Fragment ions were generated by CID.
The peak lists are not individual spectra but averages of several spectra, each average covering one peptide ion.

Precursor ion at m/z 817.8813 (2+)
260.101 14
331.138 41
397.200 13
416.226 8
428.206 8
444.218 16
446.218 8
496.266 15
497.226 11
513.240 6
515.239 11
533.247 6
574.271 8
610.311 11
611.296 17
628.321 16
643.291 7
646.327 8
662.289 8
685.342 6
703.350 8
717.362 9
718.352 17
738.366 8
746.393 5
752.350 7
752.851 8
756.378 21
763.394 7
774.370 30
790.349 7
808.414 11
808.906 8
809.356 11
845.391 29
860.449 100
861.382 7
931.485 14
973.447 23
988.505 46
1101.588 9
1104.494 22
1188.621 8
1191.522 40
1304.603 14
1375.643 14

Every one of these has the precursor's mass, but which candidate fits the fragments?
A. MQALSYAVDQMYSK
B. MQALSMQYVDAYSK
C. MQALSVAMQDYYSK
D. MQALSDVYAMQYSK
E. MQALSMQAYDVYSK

The answer is E, MQALSMQAYDVYSK.

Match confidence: very strong
Interpreted peaks: 260.101 is b2; 331.138 is b3; 397.200 is y3; 416.226 is a4; 444.218 is b4; 496.266 is y4; 513.240 is b5-H2O; 611.296 is y5; 662.289 is b6; 752.350 is y13^2; 752.851 is y13^2+i; 774.370 is y6; 790.349 is b7; 809.356 is p-NH3^2; 845.391 is y7; 861.382 is b8; 973.447 is y8; 1104.494 is y9; 1191.522 is y10; 1304.603 is y11; 1375.643 is y12